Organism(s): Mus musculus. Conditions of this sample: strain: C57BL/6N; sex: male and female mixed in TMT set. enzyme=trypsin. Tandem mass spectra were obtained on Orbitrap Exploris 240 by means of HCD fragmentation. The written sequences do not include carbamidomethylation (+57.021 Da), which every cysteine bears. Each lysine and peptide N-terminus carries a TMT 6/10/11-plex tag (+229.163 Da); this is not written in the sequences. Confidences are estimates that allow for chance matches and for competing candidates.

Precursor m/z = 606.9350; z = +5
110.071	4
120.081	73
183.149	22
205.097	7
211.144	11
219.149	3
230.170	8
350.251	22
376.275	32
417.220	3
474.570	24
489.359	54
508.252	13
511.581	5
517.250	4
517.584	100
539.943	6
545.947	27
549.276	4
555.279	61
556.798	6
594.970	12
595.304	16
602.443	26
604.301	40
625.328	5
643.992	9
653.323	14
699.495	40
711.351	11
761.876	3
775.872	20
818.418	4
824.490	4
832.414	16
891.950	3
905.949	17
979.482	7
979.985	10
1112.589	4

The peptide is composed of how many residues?
Residue count: 23.

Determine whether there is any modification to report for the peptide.
No modification to report.

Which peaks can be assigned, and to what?
110.071 (immonium H) | 120.081 (immonium F) | 183.149 (int. PL-CO) | 205.097 (int. FG) | 211.144 (int. PL) | 230.170 (tag ion) | 350.251 (y4^2+) | 376.275 (y1) | 417.220 (b9^3+) | 474.570 (b11^3+) | 489.359 (y2) | 517.584 (b12^3+) | 555.279 (b13^3+) | 556.798 (b8^2+) | 602.443 (y3) | 604.301 (b14^3+) | 625.328 (b9^2+) | 653.323 (b15^3+) | 699.495 (y4) | 711.351 (b11^2+) | 775.872 (b12^2+) | 832.414 (b13^2+) | 905.949 (b14^2+) | 979.482 (b15^2+) | 979.985 (b15^2+ isotope) | 1112.589 (b8)

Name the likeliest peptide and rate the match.
RPQTVEGDHGDEIFFVFGAPLLK
Certainty: 99%

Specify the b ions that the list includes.
b8, b9, b11, b12, b13, b14 and b15.

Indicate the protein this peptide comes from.
Carboxylesterase 1C (Ces1c, P23953), residues 447 to 469.

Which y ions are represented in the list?
y1, y2, y3 and y4.